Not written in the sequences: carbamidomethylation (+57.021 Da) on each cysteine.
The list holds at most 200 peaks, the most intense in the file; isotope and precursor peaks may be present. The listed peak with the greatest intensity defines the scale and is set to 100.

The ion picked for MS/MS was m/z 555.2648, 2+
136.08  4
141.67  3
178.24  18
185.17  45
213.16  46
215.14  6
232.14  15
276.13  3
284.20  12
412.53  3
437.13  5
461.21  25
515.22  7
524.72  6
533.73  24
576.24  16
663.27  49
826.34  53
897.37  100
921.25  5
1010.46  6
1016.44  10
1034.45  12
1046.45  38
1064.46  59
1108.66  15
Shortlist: {"VLAYSN[Deamidated]GGDGR": "99%"}
Theoretical neutral mass: 1108.5149 Da
Bond coverage: 7 of 10
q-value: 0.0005
Precursor neutral mass: 1108.515 Da
Fragment annotation:
y9 897.37
y8 826.34
y7 663.27
b2 213.16
a2 185.17
y5 461.21
y6 576.24
y2 232.14
b3 284.20
y10 1010.46
Imm-Y 136.08

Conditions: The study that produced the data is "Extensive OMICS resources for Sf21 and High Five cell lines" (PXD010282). The study's record names Spodoptera frugiperda and Trichoplusia ni. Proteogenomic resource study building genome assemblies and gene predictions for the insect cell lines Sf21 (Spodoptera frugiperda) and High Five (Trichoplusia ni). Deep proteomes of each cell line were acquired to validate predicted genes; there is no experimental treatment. Experimental condition: strain: High Five; material: cells; extract: tryptic peptides, high pH reversed-phase prefractionated; method: MaxQuant Andromeda peak list, HCD FTMS. Proteins were cut into peptides with trypsin. Charge deconvolution was applied to those fragments whose charge was readable.